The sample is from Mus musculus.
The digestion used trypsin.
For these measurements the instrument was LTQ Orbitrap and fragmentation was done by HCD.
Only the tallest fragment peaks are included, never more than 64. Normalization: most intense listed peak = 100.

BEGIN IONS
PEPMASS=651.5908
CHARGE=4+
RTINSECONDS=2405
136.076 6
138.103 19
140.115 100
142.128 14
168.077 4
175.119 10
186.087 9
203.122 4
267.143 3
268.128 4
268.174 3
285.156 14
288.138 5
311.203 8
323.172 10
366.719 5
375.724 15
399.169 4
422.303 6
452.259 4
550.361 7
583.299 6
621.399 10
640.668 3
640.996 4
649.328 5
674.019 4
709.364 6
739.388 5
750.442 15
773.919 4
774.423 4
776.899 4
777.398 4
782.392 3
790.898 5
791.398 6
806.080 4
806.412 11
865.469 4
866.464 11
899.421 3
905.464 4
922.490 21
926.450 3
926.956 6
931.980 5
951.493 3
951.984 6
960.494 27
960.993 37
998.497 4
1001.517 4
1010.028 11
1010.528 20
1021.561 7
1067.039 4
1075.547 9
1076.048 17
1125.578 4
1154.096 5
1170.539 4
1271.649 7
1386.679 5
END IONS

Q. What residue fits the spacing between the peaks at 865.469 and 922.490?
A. With a residue mass of 57.021, glycine (G) matches the gap of 57.021.

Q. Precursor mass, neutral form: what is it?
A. Result 2602.334 Da; calc: (m/z − 1.00728) × 4.

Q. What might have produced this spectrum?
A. [Dimethyl:2H(4)]-HQGVMVGMGQK[Dimethyl:2H(4)]DSYVGDEAQSK[Dimethyl:2H(4)]R (0.90)

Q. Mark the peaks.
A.
175.119: y1
422.303: y3
550.361: y4
621.399: y5
311.203: y5++
750.442: y6
375.724: y6++
865.469: y7
922.490: y8
1021.561: y9
1271.649: y11
1386.679: y12
773.919: y13++
866.464: y15++
931.980: y16++
960.494: y17++
640.668: y17+++
1010.028: y18++
1075.547: y19++
366.719: y6-H2O++
905.464: y8-NH3
951.493: y17-H2O++
951.984: y17-NH3++
1001.517: y18-NH3++
1067.039: y19-NH3++
142.128: a1
285.156: internal QGV
288.138: internal GVM
136.076: immonium Y
774.423: y13++ isotope
960.993: y17++ isotope
1010.528: y18++ isotope
1076.048: y19++ isotope

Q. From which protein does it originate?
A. Actin, cytoplasmic 2 (Actg1, P63260), residues 40 to 62; the same sequence is also encoded elsewhere (other genes: 6).